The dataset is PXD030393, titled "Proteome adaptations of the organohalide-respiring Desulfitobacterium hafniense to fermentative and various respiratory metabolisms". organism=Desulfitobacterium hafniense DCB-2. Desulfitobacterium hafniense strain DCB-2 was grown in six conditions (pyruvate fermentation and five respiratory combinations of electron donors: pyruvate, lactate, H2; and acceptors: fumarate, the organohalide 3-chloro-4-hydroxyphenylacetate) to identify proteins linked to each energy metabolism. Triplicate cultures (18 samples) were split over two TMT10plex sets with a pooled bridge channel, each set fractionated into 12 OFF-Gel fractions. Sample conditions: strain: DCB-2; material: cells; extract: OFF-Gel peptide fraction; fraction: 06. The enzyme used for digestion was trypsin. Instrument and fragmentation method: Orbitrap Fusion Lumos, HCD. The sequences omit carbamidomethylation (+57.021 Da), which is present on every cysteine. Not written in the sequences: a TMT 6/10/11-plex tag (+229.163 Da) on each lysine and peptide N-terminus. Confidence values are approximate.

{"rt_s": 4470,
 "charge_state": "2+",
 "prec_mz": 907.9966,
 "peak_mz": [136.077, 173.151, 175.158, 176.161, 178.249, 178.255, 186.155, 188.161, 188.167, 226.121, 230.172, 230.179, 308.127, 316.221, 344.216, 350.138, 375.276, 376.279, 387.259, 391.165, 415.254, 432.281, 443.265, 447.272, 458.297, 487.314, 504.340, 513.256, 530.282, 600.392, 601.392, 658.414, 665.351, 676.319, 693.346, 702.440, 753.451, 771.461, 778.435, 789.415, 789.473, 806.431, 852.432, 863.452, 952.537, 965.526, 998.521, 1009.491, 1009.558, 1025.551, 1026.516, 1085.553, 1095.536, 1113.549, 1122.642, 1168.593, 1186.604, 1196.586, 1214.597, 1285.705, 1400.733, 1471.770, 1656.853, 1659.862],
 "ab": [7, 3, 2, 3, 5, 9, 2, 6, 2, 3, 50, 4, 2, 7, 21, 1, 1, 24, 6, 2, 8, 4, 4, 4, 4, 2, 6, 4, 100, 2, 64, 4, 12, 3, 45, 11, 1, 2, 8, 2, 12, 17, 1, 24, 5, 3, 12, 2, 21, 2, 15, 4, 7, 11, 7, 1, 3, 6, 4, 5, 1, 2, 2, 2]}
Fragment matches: y1 at 376.279, y2 at 504.340, y3 at 601.392, y4 at 702.440, y5 at 789.473, y6 at 952.537, y7 at 1009.558, y8 at 1122.642, y9 at 1285.705, y10 at 1400.733, y11 at 1471.770, b1 at 344.216, b2 at 415.254, b3 at 530.282, b4 at 693.346, b5 at 806.431, b6 at 863.452, b7 at 1026.516, b8 at 1113.549, b9 at 1214.597, y2-NH3 at 487.314, y5-H2O at 771.461, b3-NH3 at 513.256, b4-NH3 at 676.319, b7-NH3 at 1009.491, b8-H2O at 1095.536, b9-H2O at 1196.586, a1 at 316.221, a2 at 387.259, a4 at 665.351, a5 at 778.435, a7 at 998.521, a8 at 1085.553, a9 at 1186.604, internal PQ at 226.121, internal GYS at 308.127, internal ADY at 350.138, immonium Y at 136.077, cleaved tag at 230.172
Match: NADYIGYSTPQK [99%]
Mods: only the fixed ones
Monoisotopic mass: 1813.9616 Da
Error: +9.4 ppm
Bond coverage: 11 of 11
Protein: Extracellular solute-binding protein family 1 (Dhaf_2583, B8FVA1)
Position in protein: 289-300
Organism: Desulfitobacterium hafniense
Order not shown by the fragments: none